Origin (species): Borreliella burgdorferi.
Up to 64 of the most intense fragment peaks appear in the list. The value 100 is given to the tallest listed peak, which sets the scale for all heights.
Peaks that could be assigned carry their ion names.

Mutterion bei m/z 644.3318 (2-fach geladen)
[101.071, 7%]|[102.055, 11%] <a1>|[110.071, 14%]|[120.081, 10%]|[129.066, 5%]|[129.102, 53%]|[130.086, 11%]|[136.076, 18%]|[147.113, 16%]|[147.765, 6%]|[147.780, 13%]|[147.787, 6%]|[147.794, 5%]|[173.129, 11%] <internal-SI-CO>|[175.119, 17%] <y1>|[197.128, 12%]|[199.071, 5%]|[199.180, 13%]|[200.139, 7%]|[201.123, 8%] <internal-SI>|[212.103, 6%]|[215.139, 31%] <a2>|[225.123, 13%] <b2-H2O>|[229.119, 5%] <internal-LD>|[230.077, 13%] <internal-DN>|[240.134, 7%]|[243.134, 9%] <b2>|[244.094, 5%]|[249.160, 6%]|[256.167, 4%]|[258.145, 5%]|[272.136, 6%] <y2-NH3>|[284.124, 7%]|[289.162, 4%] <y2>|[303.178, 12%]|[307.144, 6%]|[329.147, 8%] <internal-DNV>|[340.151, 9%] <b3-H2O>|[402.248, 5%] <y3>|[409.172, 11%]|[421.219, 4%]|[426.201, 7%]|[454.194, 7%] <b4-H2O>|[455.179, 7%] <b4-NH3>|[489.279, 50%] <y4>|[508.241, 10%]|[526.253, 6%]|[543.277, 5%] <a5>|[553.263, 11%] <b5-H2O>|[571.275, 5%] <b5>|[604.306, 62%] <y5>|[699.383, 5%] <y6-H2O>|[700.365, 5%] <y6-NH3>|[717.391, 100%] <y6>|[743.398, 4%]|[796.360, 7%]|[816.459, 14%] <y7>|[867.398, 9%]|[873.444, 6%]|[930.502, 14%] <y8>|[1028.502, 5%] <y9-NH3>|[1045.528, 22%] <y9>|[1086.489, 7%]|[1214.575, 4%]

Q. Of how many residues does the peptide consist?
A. Residue count: 11.

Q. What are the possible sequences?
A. ELDNVLN[Deamidated]SINR (99%)

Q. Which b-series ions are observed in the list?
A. b2 and b5.

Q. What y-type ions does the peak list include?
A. y1, y2, y3, y4, y5, y6, y7, y8 and y9.